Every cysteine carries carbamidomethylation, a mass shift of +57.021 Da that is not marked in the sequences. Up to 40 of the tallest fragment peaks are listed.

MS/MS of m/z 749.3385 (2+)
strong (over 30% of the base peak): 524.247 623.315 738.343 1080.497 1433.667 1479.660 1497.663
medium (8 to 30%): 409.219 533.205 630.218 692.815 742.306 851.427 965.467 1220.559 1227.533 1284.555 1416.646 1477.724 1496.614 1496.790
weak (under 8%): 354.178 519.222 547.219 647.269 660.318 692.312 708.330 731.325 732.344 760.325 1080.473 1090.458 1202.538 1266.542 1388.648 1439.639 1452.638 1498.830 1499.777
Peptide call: GGVGM(ox)DNIDVDYAR
P(correct): 99%
Other possibilities: none found
Molecular formula: C61H96N18O24S | Theoretical neutral mass: 1496.6566 Da | Matched intensity: 66% | Measured neutral mass: 1496.662 Da | Residues whose order the peaks leave open: Y12-R14
What each peak is:
409.219	y3
524.247	y4
623.315	y5
738.343	y6
851.427	y7
965.467	y8
1080.497	y9
1227.533	y10
1284.555	y11
692.312	y12++
533.205	b6
760.325	b8
1220.559	y11-CH4SO
1266.542	y11-H2O
660.318	y12-CH4SO++
354.178	b5-CH4SO
630.218	b7-NH3
1497.663	p

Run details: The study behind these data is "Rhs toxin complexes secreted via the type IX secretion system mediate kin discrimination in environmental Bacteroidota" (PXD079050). Sample source (organism): Chryseobacterium nematophagum. Sample conditions: material: culture supernatant (secreted proteins); time: overnight culture; extract: TCA precipitation. The proteins were cleaved with trypsin. Run on timsTOF HT.